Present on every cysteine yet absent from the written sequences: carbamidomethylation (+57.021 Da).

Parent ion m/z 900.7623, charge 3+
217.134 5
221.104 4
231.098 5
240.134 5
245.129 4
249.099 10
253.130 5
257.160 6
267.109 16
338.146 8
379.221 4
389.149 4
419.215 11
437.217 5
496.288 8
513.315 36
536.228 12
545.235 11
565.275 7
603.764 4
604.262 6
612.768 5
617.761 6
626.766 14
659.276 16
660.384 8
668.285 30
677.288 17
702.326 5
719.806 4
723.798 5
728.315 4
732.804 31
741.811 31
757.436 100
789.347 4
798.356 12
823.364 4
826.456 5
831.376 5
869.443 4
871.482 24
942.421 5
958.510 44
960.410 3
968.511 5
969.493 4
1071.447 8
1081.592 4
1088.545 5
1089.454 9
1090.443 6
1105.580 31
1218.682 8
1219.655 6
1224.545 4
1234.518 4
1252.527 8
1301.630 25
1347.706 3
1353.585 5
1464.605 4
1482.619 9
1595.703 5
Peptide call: EHAVQHEEEYTELFSNPFPAAVR [confident, 99%]
Bonds covered: 17 of 22
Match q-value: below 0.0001
Residues whose order the peaks leave open: E1-H2, P19-R23
Peak annotations:
  217.134 internal PF-CO
  231.098 internal TE
  240.134 internal PAA
  245.129 internal PF
  249.099 b2-H2O
  257.160 y5 2+
  267.109 b2
  338.146 b3
  379.221 y7 2+
  437.217 b4
  496.288 y5-NH3
  513.315 y5
  536.228 b9-H2O 2+
  545.235 b9 2+
  565.275 b5
  617.761 b10-H2O 2+
  626.766 b10 2+
  660.384 y6
  668.285 b11-H2O 2+
  677.288 b11 2+
  702.326 b6
  732.804 b12-H2O 2+
  741.811 b12 2+
  757.436 y7
  789.347 b13-H2O 2+
  798.356 b13 2+
  831.376 b7
  871.482 y8
  958.510 y9
  960.410 b8
  1071.447 b9-H2O
  1088.545 y10-NH3
  1089.454 b9
  1105.580 y10
  1234.518 b10-H2O
  1252.527 b10
  1347.706 y12
  1353.585 b11
  1464.605 b12-H2O
  1482.619 b12
  1595.703 b13

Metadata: The digest was prepared with trypsin. Fragmentation was done with HCD.